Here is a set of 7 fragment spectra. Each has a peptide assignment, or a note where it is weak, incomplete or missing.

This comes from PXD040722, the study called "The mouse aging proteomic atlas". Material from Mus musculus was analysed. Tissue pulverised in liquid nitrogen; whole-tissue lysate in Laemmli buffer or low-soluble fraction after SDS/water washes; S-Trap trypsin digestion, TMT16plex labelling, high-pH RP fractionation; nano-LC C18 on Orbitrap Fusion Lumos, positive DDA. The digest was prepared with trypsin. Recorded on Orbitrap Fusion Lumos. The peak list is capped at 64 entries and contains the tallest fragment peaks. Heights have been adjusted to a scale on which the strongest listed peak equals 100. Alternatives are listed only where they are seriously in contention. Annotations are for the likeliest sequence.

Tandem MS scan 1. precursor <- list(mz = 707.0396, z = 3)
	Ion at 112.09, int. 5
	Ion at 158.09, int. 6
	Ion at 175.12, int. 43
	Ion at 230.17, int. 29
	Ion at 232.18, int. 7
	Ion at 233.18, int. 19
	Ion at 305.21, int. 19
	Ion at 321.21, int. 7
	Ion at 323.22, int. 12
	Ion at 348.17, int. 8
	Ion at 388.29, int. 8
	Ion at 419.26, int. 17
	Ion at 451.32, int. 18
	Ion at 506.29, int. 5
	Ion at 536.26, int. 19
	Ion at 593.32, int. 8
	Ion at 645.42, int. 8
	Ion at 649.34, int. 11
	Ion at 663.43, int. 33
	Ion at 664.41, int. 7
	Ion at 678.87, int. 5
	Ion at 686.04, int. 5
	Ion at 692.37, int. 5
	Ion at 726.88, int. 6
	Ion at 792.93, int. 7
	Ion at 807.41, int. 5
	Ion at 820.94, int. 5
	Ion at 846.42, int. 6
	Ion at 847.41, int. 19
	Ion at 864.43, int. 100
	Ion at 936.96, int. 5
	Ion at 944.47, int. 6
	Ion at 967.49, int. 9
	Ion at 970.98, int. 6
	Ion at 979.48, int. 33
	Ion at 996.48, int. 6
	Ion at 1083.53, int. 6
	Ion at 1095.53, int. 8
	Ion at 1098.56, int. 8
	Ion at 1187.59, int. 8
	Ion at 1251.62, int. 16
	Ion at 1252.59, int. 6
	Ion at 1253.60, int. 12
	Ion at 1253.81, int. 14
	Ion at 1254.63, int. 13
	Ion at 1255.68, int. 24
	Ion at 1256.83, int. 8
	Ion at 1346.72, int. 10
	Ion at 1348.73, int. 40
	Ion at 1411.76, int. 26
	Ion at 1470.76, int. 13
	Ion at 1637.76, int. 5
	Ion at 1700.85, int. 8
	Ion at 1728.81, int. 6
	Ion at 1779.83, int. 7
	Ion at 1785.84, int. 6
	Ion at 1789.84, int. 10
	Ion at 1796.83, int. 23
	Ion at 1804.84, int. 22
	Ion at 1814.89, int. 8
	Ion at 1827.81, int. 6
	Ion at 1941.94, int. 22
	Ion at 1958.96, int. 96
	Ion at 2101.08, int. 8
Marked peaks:
- y_1+, 175.12
- y_4+, 536.26
- y_5+, 649.34
- y_7+, 864.43
- y_9+, 1411.76
- y_11++, 807.41
- y_12+, 1700.85
- b_1+, 419.26
- b_2+, 506.29
- b_3+, 593.32
- b_6+, 1255.68
- b_7++, 692.37
- b_8+, 1470.76
- b_10++, 820.94
- y_1-NH3+, 158.09
- y_2-NH3+, 348.17
- y_7-H2O+, 846.42
- y_7-NH3+, 847.41
- b_8-H2O++, 726.88
- imm(R-NH3), 112.09
- intact tag, 305.21
Candidates: {"[+304.2071]-NSSDK[+304.2071]DQSLGNW[+3.9949]R": "probable"}
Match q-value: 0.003

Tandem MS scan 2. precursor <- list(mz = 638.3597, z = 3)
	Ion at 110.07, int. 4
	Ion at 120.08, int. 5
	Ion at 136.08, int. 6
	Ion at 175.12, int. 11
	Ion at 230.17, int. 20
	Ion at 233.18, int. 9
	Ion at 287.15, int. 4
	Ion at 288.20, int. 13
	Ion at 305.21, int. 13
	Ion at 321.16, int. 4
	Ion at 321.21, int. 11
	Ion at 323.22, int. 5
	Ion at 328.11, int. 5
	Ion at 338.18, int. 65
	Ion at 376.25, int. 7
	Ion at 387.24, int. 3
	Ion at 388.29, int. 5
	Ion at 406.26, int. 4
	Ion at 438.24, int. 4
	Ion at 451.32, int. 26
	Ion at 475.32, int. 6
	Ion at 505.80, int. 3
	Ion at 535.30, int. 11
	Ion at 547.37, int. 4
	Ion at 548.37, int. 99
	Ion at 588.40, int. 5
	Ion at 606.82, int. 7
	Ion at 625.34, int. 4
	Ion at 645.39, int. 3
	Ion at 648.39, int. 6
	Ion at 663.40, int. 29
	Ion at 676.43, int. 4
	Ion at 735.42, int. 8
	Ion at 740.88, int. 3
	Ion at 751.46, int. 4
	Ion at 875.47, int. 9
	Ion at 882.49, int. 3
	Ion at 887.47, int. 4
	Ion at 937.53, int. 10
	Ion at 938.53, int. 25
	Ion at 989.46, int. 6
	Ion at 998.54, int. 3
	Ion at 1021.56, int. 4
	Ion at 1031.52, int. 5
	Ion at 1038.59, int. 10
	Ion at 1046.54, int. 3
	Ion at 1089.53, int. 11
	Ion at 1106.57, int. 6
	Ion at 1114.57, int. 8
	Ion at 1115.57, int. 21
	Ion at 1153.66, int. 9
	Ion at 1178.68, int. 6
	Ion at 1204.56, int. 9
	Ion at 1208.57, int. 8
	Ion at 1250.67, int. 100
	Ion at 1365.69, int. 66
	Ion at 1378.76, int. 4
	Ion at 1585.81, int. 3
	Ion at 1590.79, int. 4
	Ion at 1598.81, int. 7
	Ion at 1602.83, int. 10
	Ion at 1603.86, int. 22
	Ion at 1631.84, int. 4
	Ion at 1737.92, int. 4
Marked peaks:
- y_1+, 451.32
- y_2+, 548.37
- y_3+, 663.40
- y_5+, 875.47
- y_5++, 438.24
- y_9+, 1378.76
- b_1+, 406.26
- b_2+, 535.30
- b_3+, 648.39
- b_4+, 735.42
- b_5+, 882.49
- b_6+, 1038.59
- b_8+, 1250.67
- b_9+, 1365.69
- y_3-H2O+, 645.39
- b_6-NH3+, 1021.56
- PN[+0.9840]D internal, 328.11
- imm(F), 120.08
- intact tag, 305.21
Candidates: {"[+304.2071]-TEISFRPN[+0.9840]DPK[+304.2071]": "confident"}
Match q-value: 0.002

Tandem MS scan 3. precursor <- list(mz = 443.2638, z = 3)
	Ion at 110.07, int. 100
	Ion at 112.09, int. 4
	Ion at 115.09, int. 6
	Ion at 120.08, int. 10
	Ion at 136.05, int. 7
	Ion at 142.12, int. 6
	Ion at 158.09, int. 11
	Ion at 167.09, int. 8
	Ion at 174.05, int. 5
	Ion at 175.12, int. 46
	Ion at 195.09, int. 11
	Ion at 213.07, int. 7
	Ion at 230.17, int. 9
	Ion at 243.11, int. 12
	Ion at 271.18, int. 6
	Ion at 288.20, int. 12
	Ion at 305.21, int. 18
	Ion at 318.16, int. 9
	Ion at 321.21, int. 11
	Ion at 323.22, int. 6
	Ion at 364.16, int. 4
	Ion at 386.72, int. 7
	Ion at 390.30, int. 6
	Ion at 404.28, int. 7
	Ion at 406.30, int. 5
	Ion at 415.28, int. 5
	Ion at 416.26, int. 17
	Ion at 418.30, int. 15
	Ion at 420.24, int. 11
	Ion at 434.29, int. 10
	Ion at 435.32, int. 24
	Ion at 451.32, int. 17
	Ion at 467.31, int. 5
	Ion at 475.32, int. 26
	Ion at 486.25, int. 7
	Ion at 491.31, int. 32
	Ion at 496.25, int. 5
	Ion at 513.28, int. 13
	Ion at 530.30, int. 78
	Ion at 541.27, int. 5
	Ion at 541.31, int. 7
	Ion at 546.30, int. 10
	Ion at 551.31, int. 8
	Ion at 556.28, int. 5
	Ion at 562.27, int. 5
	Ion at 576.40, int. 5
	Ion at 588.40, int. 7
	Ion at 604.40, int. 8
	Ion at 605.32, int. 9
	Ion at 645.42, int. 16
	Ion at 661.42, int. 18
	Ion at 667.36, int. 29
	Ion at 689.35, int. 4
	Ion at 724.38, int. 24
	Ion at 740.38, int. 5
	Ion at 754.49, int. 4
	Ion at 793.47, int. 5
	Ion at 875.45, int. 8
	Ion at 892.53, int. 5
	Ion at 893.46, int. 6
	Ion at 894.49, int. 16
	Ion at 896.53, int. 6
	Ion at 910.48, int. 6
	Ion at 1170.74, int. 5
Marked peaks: no assignments
Candidates: unknown

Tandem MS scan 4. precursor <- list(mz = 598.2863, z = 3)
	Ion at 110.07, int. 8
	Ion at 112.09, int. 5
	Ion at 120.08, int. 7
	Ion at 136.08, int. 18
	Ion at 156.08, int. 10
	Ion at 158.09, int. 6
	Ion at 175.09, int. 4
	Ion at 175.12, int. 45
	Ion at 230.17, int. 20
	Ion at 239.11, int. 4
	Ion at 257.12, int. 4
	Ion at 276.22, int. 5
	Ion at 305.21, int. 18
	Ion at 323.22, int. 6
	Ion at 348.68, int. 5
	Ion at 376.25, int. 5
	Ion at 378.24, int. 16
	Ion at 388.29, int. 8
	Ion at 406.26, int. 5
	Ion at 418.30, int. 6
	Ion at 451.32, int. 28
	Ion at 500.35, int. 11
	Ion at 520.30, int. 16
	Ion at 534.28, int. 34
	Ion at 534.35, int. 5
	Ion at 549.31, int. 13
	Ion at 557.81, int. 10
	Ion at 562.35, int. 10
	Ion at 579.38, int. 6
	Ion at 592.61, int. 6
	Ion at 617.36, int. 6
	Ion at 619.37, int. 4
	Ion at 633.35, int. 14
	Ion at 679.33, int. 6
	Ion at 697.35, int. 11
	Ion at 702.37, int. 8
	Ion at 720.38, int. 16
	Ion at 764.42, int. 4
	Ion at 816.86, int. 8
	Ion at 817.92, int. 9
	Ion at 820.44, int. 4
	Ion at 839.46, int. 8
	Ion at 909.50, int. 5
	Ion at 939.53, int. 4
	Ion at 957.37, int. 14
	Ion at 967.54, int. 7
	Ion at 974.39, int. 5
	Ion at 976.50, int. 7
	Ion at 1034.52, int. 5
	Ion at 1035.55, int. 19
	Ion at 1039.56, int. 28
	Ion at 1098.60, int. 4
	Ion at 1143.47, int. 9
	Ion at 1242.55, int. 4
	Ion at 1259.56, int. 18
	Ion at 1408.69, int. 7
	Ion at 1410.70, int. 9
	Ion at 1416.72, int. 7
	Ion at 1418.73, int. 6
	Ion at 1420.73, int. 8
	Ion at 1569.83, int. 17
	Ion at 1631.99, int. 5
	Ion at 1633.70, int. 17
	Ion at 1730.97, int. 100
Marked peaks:
- y_1+, 175.12
- y_4++, 348.68
- y_6+, 974.39
- y_9+, 1259.56
- b_3+, 534.28
- b_4+, 633.35
- b_5+, 720.38
- y_1-NH3+, 158.09
- y_4-NH3+, 679.33
- y_6-NH3+, 957.37
- y_8-NH3+, 1143.47
- b_5-H2O+, 702.37
- parent-NH3+++, 592.61
- imm(R-NH3), 112.09
- imm(Y), 136.08
- intact tag, 305.21
Candidates: {"[+304.2071]-GGDVSVC[+45.9877]EW[+15.9949]YRR": "possible"}

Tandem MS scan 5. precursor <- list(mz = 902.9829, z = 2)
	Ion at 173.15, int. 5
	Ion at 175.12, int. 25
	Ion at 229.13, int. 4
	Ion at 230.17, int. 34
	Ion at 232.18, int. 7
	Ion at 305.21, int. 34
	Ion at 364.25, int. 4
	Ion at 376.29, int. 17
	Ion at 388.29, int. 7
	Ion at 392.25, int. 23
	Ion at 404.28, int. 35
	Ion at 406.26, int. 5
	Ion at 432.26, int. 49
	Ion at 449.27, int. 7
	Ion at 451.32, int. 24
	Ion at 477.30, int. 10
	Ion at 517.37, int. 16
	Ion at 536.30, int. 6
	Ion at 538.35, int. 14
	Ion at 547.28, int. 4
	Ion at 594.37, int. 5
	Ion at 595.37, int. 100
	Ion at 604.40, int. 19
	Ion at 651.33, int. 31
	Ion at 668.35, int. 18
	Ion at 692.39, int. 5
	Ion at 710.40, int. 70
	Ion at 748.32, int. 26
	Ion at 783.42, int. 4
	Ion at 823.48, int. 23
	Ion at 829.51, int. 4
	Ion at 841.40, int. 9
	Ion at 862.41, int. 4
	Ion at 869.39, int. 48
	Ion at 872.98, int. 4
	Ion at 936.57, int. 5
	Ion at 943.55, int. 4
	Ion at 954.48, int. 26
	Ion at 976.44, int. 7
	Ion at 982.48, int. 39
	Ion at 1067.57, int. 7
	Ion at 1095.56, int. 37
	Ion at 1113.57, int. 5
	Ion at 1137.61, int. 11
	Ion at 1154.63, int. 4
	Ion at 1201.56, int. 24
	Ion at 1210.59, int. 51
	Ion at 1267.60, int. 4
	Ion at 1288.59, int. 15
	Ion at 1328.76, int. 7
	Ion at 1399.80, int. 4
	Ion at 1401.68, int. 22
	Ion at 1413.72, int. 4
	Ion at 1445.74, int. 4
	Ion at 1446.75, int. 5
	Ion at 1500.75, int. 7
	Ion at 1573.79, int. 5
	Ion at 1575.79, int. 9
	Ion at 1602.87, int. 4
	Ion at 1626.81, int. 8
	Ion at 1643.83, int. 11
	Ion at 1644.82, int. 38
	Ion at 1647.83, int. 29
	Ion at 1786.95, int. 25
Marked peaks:
- y_1+, 175.12
- y_4+, 432.26
- y_5+, 547.28
- y_7+, 862.41
- y_9+, 976.44
- y_11+, 1201.56
- y_12+, 1288.59
- y_13+, 1401.68
- b_1+, 404.28
- b_2+, 517.37
- b_3+, 604.40
- b_5+, 829.51
- b_7+, 943.55
- y_2-NH3+, 229.13
- y_6-NH3+, 748.32
- a_1+, 376.29
- intact tag, 305.21
Candidates: {"[+304.2071]-VLSPQGGPW[+31.9898]DSVAR": "probable"}
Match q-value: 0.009

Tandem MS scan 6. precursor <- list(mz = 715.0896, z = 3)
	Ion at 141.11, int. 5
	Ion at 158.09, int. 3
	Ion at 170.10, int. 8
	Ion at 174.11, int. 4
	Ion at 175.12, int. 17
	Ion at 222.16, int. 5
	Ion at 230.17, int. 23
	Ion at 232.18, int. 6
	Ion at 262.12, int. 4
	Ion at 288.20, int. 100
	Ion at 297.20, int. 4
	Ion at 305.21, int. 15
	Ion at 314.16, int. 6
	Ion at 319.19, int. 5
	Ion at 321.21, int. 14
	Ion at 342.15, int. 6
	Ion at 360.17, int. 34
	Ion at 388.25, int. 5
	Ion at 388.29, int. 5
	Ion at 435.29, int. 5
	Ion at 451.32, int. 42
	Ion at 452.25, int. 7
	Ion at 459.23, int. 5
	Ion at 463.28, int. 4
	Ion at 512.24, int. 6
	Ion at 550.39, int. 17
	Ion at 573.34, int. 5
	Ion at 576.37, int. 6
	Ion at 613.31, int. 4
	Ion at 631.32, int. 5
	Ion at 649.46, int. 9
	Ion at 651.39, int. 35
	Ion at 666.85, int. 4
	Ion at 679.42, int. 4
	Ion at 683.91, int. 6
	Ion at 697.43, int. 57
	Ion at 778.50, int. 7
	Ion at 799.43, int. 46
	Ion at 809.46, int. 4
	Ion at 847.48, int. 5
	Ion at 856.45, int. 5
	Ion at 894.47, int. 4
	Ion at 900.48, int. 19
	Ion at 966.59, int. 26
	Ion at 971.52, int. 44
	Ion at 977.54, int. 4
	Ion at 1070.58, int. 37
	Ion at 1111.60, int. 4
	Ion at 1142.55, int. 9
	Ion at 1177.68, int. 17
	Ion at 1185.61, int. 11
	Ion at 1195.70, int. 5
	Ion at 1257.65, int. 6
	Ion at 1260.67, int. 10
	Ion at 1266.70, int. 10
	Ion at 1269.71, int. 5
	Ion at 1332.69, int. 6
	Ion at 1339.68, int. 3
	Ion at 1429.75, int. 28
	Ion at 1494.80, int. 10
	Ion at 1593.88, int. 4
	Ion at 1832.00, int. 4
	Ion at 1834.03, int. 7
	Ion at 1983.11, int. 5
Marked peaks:
- y_1+, 451.32
- y_2+, 550.39
- y_3+, 649.46
- y_4+, 778.50
- y_9+, 1177.68
- b_3+, 966.59
- b_7+, 1266.70
- b_9+, 1494.80
- b_10+, 1593.88
- intact tag, 305.21
Candidates: {"[+304.2071]-K[+304.2071]NN[+0.9840]GGGEVEVVK[+304.2071]": "probable"}
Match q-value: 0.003

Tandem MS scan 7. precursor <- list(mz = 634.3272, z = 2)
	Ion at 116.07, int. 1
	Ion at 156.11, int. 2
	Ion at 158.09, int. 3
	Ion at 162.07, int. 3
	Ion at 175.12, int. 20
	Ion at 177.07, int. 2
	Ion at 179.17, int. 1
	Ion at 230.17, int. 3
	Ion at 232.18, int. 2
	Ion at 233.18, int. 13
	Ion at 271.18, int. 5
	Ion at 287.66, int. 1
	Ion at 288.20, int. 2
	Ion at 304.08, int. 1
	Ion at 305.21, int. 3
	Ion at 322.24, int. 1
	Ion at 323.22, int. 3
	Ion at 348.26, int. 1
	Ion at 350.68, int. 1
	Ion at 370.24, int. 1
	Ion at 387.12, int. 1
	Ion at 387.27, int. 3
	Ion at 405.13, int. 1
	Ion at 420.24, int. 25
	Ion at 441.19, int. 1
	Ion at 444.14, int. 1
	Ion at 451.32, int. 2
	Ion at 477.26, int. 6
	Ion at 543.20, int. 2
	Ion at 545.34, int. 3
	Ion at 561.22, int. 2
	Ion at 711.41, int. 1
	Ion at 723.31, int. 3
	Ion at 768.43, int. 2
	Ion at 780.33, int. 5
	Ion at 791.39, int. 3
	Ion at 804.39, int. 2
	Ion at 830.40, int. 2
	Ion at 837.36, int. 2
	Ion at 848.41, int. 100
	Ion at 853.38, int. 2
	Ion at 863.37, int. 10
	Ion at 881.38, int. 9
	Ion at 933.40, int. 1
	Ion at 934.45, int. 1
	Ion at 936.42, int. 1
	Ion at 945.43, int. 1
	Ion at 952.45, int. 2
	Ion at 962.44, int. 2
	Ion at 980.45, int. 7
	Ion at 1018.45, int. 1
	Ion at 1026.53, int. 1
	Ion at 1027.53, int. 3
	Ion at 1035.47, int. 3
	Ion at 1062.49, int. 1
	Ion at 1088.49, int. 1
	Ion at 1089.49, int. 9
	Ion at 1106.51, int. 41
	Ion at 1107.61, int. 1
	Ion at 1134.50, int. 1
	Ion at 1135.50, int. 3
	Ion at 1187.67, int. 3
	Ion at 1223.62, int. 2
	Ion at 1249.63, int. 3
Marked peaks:
- y_1+, 175.12
- y_2+, 288.20
- y_3+, 387.27
- y_5+, 545.34
- y_7+, 791.39
- y_8+, 848.41
- b_1+, 420.24
- b_2+, 477.26
- b_4+, 723.31
- b_5+, 780.33
- b_6+, 881.38
- b_7+, 980.45
- y_1-NH3+, 158.09
- y_2-NH3+, 271.18
- y_3-NH3+, 370.24
- y_8-H2O+, 830.40
- b_6-H2O+, 863.37
- b_7-H2O+, 962.44
- a_6+, 853.38
- a_7+, 952.45
- GPC[+45.9877] internal, 304.08
- PC[+45.9877]GT internal, 405.13
- intact tag, 305.21
Candidates: {"[+304.2071]-N[+0.9840]GPC[+45.9877]GTVLR": "probable"}